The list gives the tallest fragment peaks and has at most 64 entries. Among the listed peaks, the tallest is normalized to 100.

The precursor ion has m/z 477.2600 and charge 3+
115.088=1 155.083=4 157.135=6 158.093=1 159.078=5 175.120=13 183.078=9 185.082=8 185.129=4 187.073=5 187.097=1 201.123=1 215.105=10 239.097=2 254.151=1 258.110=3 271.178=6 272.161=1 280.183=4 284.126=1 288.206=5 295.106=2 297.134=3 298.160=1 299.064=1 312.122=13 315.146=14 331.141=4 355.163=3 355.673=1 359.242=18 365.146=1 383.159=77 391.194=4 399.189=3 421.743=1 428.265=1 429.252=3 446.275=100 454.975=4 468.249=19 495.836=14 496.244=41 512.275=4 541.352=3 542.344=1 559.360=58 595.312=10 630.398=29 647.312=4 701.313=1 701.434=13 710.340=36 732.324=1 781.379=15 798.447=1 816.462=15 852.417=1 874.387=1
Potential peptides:
1. (carb)-TGEAIVDAALSALR: 0.99
Modifications: carbamylation on the N-terminus
Precursor mass error: +0.6 ppm
Explained intensity: 50%
Bonds covered: 8 of 13
Protein: Protein disulfide-isomerase A6 (PDIA6, Q15084)
Residues: 119-132
Observed mass: 1428.758 Da
Order not fixed by the main ion series: T1-V6
Identified fragments:
int(AI-CO): 157.135
y1-NH3: 158.093
int(SA): 159.078
y1: 175.120
int(AI): 185.129
int(GE): 187.073
int(LS): 201.123
int(VD): 215.105
int(ALS-H2O): 254.151
int(GEA): 258.110
y2-NH3: 271.178
int(ALS): 272.161
y5++: 280.183
y2: 288.206
y3: 359.242
y4-H2O: 428.265
y4-NH3: 429.252
y4: 446.275
y5-H2O: 541.352
y5: 559.360
y6: 630.398
y7: 701.434
y8-H2O: 798.447
y8: 816.462

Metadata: The sample derives from Homo sapiens. Proteins were cut into peptides with trypsin. Peptides were fragmented with HCD.